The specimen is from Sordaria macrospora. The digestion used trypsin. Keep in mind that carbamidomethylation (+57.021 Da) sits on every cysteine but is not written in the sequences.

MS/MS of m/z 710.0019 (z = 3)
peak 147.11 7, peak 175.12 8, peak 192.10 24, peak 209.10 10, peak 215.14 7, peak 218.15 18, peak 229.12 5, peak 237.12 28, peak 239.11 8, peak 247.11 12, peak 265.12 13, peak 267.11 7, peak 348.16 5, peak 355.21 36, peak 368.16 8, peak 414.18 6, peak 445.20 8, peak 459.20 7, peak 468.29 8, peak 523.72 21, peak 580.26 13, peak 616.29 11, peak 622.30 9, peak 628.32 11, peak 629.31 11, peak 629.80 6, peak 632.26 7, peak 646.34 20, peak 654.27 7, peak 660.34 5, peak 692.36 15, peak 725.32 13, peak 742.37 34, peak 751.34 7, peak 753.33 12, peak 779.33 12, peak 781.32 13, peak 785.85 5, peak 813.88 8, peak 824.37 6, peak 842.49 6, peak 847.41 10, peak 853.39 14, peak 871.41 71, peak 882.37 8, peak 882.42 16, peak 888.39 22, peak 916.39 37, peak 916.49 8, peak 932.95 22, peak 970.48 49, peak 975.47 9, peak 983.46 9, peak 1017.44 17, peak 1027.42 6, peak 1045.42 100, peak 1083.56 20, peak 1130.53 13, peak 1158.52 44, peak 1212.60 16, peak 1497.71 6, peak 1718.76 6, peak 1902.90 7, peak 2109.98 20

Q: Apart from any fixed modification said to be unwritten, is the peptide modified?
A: No modification to report.

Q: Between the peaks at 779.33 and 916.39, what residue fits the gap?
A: The gap comes to 137.06. The residue that fits is histidine (H), residue mass 137.06.

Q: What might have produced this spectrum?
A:
1. YTTHEFHELVENCIHAK (almost certain, 99%)

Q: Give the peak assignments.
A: {"internal-HA": 209.10, "y2": 218.15, "internal-VE": 229.12, "a2": 237.12, "internal-TH": 239.11, "b2-H2O": 247.11, "b2": 265.12, "internal-HE": 267.11, "b3-H2O": 348.16, "y3": 355.21, "internal-THE": 368.16, "internal-HEF": 414.18, "y4": 468.29, "y5": 628.32, "b5": 632.26, "y6": 742.37, "a6": 751.34, "b6": 779.33, "y7": 871.41, "a7": 888.39, "b7": 916.39, "y8": 970.48, "b8-H2O": 1027.42, "y9": 1083.56, "a9": 1130.53, "b9": 1158.52, "y10": 1212.60}

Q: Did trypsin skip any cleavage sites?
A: No.

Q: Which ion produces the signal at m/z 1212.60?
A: m/z 1212.60 = y10; the last 10 residues (ELVENCIHAK), charge 1+.

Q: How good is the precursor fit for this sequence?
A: theoretical_mz=710.0021; error=-0.2 ppm.

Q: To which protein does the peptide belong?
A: Cytochrome b-c1 complex subunit 2, mitochondrial (SMACR_07797, A0A8S8ZML6), residues 134 to 150.